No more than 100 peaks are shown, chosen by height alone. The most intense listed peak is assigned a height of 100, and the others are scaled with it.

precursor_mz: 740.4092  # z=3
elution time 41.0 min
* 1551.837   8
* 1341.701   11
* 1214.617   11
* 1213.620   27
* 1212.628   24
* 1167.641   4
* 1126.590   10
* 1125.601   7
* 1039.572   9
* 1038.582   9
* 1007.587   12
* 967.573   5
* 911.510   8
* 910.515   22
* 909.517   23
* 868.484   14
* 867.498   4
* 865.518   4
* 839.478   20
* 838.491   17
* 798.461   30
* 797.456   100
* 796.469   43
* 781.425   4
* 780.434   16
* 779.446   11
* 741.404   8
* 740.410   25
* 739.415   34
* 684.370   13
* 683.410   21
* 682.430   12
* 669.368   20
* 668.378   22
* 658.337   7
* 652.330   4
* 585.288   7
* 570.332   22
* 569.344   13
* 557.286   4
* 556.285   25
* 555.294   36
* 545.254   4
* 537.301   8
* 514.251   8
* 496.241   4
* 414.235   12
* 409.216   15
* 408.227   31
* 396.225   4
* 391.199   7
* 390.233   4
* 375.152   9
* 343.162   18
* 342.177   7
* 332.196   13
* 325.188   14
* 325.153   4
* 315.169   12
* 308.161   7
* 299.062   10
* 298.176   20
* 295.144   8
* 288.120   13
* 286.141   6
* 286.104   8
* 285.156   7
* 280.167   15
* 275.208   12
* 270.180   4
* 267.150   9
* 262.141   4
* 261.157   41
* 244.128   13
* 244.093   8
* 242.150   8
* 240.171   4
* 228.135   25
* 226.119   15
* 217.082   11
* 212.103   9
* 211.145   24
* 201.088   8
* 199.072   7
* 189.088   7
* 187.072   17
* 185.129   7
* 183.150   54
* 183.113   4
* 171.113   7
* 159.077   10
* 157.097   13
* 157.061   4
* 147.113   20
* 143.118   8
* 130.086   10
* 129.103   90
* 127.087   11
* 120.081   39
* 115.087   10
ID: KVGQ[Deamidated]GVINPLSSEAVALFFNK
Match probability: 0.80
Alternatives: KVGQGVIN[Deamidated]PLSSEAVALFFNK, 0.15
From protein: Scleritin (I1VRM5)
Matched peaks, taking the likeliest candidate:
147.113 y1
261.157 y2
408.227 y3
555.294 y4
668.378 y5
838.491 y7
909.517 y8
1038.582 y9
1125.601 y10
1212.628 y11
414.235 b4
570.332 b6
683.410 b7
797.456 b8
1007.587 b10
1551.837 b16
129.103 y1-H2O
130.086 y1-NH3
244.128 y2-NH3
391.199 y3-NH3
211.145 b2-NH3
396.225 b4-H2O
779.446 b8-H2O
780.434 b8-NH3
740.410 p(3+)
242.150 int(AVA)
244.093 int(GQ[Deamidated]G)
270.180 int(GVI)
280.167 int(PLS-H2O)
286.141 int(VGQ[Deamidated])
288.120 int(SEA)
298.176 int(PLS)
325.188 int(INP)
332.196 int(ALF)
343.162 int(VGQ[Deamidated]G)
375.152 int(SSEA)
514.251 int(PLSSE)
585.288 int(PLSSEA)
120.081 immonium F
798.461 b8 iso1
910.515 y8 iso1

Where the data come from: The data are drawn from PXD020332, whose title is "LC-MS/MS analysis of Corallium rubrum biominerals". The material is from Corallium rubrum. Enzyme used for proteolysis: trypsin. MS used: Q Exactive HF.